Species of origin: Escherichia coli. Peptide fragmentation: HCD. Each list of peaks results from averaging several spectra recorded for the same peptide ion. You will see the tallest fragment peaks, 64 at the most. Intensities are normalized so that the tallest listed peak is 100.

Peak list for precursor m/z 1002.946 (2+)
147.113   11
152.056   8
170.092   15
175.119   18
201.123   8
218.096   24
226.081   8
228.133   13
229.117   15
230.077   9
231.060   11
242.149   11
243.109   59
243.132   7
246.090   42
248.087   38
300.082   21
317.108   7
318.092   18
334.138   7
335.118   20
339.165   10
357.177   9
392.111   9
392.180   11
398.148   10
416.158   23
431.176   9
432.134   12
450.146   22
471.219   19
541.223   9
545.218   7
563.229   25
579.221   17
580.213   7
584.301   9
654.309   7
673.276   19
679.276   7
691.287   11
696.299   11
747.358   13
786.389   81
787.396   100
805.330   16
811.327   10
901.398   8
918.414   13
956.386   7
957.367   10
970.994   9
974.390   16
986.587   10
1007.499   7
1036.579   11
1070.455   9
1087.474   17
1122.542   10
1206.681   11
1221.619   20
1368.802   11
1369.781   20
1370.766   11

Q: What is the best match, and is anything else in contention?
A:
#1 NMSTYVDYIINQIDSDN (confidence 99%)

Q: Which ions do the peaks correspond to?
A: y2 (248.087) | y3 (335.118) | y4 (450.146) | y5 (563.229) | y6 (691.287) | y7 (805.330) | y8 (918.414) | b2 (246.090) | b6 (696.299) | b7 (811.327) | b8 (974.390) | b9 (1087.474) | y2-H2O (230.077) | y2-NH3 (231.060) | y3-H2O (317.108) | y3-NH3 (318.092) | y4-H2O (432.134) | y5-H2O (545.218) | y6-H2O (673.276) | b4-H2O (416.158) | b5-H2O (579.221) | b6-NH3 (679.276) | b8-H2O (956.386) | b8-NH3 (957.367) | b9-NH3 (1070.455) | a2 (218.096) | int. ID-CO (201.123) | int. IN (228.133) | int. ID (229.117) | int. QI (242.149) | int. NQ (243.109) | int. QID (357.177) | int. DYI (392.180) | int. IDSD (431.176) | int. NQID (471.219) | int. YVDY (541.223)

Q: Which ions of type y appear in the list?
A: y2, y3, y4, y5, y6, y7 and y8.

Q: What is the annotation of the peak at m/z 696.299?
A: The identity of the m/z 696.299 peak is b6: the first 6 residues (NMSTYV), charge 1+.

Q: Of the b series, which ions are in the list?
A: b2, b6, b7, b8 and b9.